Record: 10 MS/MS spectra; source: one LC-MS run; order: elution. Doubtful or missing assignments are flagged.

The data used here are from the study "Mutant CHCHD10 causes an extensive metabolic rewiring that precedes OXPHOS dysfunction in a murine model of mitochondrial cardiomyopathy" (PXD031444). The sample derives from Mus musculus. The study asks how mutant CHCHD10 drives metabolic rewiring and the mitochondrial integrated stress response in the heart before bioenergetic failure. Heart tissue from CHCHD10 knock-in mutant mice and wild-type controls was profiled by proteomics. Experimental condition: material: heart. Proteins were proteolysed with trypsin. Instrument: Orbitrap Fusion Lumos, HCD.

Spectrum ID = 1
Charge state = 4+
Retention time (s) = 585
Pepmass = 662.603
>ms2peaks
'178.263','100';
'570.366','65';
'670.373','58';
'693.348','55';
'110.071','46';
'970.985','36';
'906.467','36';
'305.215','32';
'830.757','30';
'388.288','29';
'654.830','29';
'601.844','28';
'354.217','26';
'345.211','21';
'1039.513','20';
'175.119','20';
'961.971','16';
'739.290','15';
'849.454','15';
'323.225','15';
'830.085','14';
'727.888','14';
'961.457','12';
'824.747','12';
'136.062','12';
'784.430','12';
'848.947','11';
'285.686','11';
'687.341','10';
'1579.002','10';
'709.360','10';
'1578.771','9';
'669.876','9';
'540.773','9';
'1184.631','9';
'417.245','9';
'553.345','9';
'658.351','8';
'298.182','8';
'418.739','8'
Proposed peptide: K[+304.2071]HHEDEIDHHSK[+304.2071]EIER (confidence 0.99)
Formula: C101[13C]14H181N31[15N]4O36 | Source protein: ATPase inhibitor, mitochondrial (Atp5if1, O35143) | Location: 72-87 | Taxon: Mus musculus
Annotation:
- b(2), 570.366
- y(8)^2, 670.373
- y(14)^3, 693.348
- immonium H, 110.071
- y(13)^2, 970.985
- y(12)^2, 906.467
- tag ion, 305.215
- b(8)^2, 654.830
- y(7)^2, 601.844
- b(3)^2, 354.217
- b(3)-H2O^2, 345.211
- y(14)^2, 1039.513
- y(1), 175.119
- y(13)-H2O^2, 961.971
- y(11)^2+i, 849.454
- y(9)^2, 727.888
- y(10)^2, 784.430
- y(11)^2, 848.947
- b(2)^2, 285.686
- b(6)^2, 540.773
- y(3), 417.245
- b(2)-NH3, 553.345
- prec-NH3^4, 658.351
- b(4)^2, 418.739

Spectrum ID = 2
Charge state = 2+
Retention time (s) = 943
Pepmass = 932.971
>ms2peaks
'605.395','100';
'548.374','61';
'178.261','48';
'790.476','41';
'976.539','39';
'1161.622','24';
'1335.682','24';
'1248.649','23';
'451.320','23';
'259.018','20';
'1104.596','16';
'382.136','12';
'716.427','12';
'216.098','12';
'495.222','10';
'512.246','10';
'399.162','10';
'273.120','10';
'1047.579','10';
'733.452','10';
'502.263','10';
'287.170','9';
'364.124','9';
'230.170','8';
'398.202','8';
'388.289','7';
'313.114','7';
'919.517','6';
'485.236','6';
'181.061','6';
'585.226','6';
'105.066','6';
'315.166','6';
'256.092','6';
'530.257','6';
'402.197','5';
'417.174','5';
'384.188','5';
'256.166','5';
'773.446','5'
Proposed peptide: SQGSGLSSGGAGEGQGPK[+304.2071] (confidence 0.99)
Formula: C69[13C]7H126N22[15N]2O30 | Source protein: Bifunctional glutamate/proline--tRNA ligase (Eprs1, Q8CGC7) | Location: 992-1009 | Taxon: Mus musculus
Annotation:
- y(3), 605.395
- y(2), 548.374
- y(5), 790.476
- y(7), 976.539
- y(10), 1161.622
- y(12), 1335.682
- y(11), 1248.649
- y(1), 451.320
- y(9), 1104.596
- y(4)-NH3, 716.427
- b(2), 216.098
- b(6)-H2O, 512.246
- b(5)-H2O, 399.162
- b(3), 273.120
- y(8), 1047.579
- y(4), 733.452
- a(6), 502.263
- y(6), 919.517
- int(GSGL), 315.166
- b(3)-NH3, 256.092
- b(6), 530.257
- b(5), 417.174
- y(5)-NH3, 773.446

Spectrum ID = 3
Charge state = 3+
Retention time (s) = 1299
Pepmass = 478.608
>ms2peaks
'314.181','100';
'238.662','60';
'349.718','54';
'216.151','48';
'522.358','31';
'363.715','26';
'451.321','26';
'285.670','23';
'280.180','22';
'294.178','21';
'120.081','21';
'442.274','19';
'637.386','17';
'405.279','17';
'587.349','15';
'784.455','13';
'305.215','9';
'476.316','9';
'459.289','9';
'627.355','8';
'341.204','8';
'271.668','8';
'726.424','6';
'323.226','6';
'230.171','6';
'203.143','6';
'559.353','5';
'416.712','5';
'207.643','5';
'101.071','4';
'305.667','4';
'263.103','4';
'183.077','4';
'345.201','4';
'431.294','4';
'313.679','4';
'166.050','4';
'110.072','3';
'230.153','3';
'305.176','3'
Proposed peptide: no reliable match

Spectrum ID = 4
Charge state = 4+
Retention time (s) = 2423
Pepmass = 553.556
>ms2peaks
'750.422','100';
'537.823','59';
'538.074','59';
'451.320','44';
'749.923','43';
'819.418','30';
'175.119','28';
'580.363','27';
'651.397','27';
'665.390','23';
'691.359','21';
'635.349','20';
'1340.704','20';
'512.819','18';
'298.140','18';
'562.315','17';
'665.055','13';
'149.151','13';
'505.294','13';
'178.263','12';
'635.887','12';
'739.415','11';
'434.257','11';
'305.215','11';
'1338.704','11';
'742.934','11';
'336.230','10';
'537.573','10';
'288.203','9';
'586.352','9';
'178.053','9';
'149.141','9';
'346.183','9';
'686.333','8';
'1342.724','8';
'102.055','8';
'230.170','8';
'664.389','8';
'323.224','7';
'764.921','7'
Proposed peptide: [+304.2071]-EAGEQVASSPAEVAEK[+304.2071] via the M+1 peak (confidence 0.90)
Formula: C82[13C]14H158N20[15N]4O34 | Source protein: 3-hydroxyisobutyrate dehydrogenase, mitochondrial (Hibadh, Q99L13) | Location: 79-94 | Taxon: Mus musculus
Annotation:
- y(1), 451.320
- b(5), 819.418
- y(2), 580.363
- y(3), 651.397
- b(4), 691.359
- int(PAE), 298.140
- b(3), 562.315
- b(2), 505.294
- b(1), 434.257
- tag ion, 305.215
- immonium E, 102.055

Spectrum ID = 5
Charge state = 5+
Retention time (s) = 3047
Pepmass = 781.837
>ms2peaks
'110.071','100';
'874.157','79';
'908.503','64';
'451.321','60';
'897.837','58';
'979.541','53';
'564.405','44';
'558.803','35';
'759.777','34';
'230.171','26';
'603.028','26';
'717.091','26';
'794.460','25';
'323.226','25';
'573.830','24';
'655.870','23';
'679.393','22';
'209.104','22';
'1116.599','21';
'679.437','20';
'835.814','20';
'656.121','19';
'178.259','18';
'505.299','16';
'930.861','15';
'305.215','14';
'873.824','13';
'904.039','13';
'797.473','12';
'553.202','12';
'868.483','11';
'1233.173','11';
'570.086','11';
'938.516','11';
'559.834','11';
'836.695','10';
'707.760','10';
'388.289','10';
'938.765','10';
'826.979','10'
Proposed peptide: [+304.2071]-ALTDELAALGRTGVRTSC[+57.0215]LC[+57.0215]PNFINTGFIK[+304.2071] via the M+1 peak (confidence 0.45); else [+304.2071]-REFLEYHRPPGAVHTC[+57.0215]GGPGAFHLIVHLK[+304.2071] via the M+1 peak (confidence 0.15); else another sequence or form (confidence 0.40)
Annotation under the best match:
- y(1), 451.321
- y(2), 564.405
- y(9)^2, 679.393
- y(16)^2, 1116.599
- tag ion, 305.215

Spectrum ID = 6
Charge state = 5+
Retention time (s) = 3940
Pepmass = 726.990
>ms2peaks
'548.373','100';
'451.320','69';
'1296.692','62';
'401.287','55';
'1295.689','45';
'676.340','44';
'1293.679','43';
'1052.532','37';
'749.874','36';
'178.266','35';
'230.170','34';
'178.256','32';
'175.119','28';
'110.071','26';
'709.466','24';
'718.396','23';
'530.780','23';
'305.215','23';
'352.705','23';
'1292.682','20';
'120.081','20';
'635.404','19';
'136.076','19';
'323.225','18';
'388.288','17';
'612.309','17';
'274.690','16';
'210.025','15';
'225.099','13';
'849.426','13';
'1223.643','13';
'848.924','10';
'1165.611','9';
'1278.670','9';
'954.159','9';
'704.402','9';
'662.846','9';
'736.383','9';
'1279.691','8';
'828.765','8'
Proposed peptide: [+304.2071]-ARGDGPW[+15.9949]YQFPTPEK[+304.2071]EFIDHSPK[+304.2071] (confidence 0.30); else [+304.2071]-ARGDGP[+15.9949]WYQFPTPEK[+304.2071]EFIDHSPK[+304.2071] (confidence 0.10); else another sequence or form (confidence 0.60)
Annotation under the best match:
- y(2), 548.373
- y(1), 451.320
- b(9)^2, 676.340
- b(10)^2, 749.874
- immonium H, 110.071
- b(7)^2, 530.780
- tag ion, 305.215
- b(4)^2, 352.705
- immonium F, 120.081
- y(3), 635.404
- immonium Y, 136.076
- b(8)^2, 612.309
- y(2)^2, 274.690
- int(HS), 225.099
- b(12)^2+i, 849.426
- b(12)^2, 848.924
- b(4), 704.402
- b(16)^3, 828.765

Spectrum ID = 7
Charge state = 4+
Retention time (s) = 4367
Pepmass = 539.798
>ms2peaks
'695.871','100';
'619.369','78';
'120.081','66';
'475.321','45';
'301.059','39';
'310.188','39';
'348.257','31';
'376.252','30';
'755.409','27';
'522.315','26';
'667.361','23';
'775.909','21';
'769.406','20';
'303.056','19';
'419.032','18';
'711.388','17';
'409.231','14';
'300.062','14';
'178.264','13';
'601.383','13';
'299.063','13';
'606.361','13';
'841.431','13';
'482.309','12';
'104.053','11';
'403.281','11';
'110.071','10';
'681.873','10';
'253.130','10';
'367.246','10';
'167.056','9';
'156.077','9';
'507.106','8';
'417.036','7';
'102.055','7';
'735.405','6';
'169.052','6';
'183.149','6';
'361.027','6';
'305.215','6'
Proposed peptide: [+304.2071]-AVMEALREEGFPIRPH (confidence 0.99)
Formula: C90[13C]7H155N25[15N]2O26S | Source protein: Leucine-rich PPR motif-containing protein, mitochondrial (Lrpprc, Q6PB66) | Location: 424-439 | Taxon: Mus musculus | Peptide ends: one end was not made by the enzyme
Annotation:
- b(10)^2, 695.871
- y(5), 619.369
- immonium F, 120.081
- b(2), 475.321
- y(5)^2, 310.188
- a(1), 348.257
- b(1), 376.252
- y(4), 522.315
- b(9)^2, 667.361
- y(13)^2, 775.909
- b(11)^2, 769.406
- y(12)^2, 711.388
- y(3), 409.231
- b(3), 606.361
- y(14)^2, 841.431
- immonium M, 104.053
- immonium H, 110.071
- y(2), 253.130
- int(PIR), 367.246
- y(1), 156.077
- immonium E, 102.055
- b(4), 735.405
- tag ion, 305.215

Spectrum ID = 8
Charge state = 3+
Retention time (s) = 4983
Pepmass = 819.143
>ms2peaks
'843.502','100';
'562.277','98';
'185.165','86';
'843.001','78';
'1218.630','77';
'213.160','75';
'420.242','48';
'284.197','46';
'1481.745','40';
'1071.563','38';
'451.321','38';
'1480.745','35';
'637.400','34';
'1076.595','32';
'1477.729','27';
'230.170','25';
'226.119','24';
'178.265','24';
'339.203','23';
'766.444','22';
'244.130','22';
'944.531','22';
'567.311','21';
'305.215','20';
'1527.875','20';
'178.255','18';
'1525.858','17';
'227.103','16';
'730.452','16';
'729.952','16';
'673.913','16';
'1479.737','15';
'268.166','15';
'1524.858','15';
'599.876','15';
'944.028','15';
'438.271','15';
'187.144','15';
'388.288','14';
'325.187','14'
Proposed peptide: IVAATLSDPELFK[+304.2071]EWK[+304.2071] (confidence 0.99)
Formula: C103[13C]14H185N21[15N]4O31 | Source protein: Aspartate aminotransferase, cytoplasmic (Got1, P05201) | Location: 306-321 | Taxon: Mus musculus
Annotation:
- y(8)^2+i, 843.502
- a(2), 185.165
- y(8)^2, 843.001
- b(2), 213.160
- b(3), 284.197
- y(1), 451.321
- y(2), 637.400
- int(AAT-H2O), 226.119
- y(3), 766.444
- int(AAT), 244.130
- y(10)^2+i, 944.531
- tag ion, 305.215
- y(6)^2+i, 730.452
- y(6)^2, 729.952
- y(4)^2, 599.876
- y(10)^2, 944.028
- b(5)-H2O, 438.271

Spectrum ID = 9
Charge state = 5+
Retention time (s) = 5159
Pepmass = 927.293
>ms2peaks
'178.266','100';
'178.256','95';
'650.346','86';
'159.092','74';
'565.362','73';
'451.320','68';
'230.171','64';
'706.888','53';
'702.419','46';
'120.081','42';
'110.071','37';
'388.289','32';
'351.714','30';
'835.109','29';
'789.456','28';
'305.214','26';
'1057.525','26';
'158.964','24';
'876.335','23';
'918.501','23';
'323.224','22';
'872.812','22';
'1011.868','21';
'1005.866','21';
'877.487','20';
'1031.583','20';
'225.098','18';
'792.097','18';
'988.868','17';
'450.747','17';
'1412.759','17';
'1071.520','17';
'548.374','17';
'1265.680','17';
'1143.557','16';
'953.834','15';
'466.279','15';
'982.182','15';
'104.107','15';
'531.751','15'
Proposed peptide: [+304.2071]-SAC[+57.0215]K[+304.2071]EDIPSEK[+304.2071]SEEITTGSAWFSFLESHNK[+304.2071] via the M+1 peak (confidence 0.90)
Formula: C180[13C]28H324N42[15N]8O65S
Annotation:
- b(6)^2, 650.346
- immonium W, 159.092
- y(2), 565.362
- y(1), 451.320
- b(7)^2, 706.888
- y(3), 702.419
- immonium F, 120.081
- immonium H, 110.071
- y(3)^2, 351.714
- b(14)^3, 835.109
- y(4), 789.456
- tag ion, 305.214
- y(5), 918.501
- b(15)^3, 872.812
- b(20)^3, 1011.868
- y(6), 1031.583
- int(SH), 225.098
- b(13)^3, 792.097
- y(5)-H2O^2, 450.747
- b(7), 1412.759
- y(8), 1265.680

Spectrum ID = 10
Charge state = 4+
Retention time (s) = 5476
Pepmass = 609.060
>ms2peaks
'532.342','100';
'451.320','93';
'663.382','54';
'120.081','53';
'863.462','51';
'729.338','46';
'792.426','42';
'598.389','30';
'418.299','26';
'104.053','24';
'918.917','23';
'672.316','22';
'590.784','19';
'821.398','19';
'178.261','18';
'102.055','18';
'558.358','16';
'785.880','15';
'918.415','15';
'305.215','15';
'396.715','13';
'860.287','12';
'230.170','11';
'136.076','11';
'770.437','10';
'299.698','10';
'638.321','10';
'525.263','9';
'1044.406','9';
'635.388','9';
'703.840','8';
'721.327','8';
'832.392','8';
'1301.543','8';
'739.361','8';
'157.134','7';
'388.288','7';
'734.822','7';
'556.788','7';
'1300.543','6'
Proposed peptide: [+304.2071]-LNMEAINYMAADGDFK[+304.2071] plus a sodium ion in place of a proton (+21.982 Da), site not determined (confidence 0.90)
Source protein: Galectin-1 (Lgals1, P16045) | Location: 113-128 | Taxon: Mus musculus
Annotation:
- b(2), 532.342
- y(1), 451.320
- b(3), 663.382
- immonium F, 120.081
- b(5), 863.462
- y(10)^2, 729.338
- b(4), 792.426
- y(2), 598.389
- b(1), 418.299
- immonium M, 104.053
- y(9)^2, 672.316
- y(8)^2, 590.784
- y(12)^2, 821.398
- immonium E, 102.055
- y(11)^2, 785.880
- tag ion, 305.215
- immonium Y, 136.076
- y(4), 770.437
- y(2)^2, 299.698
- y(7)^2, 525.263
- a(3), 635.388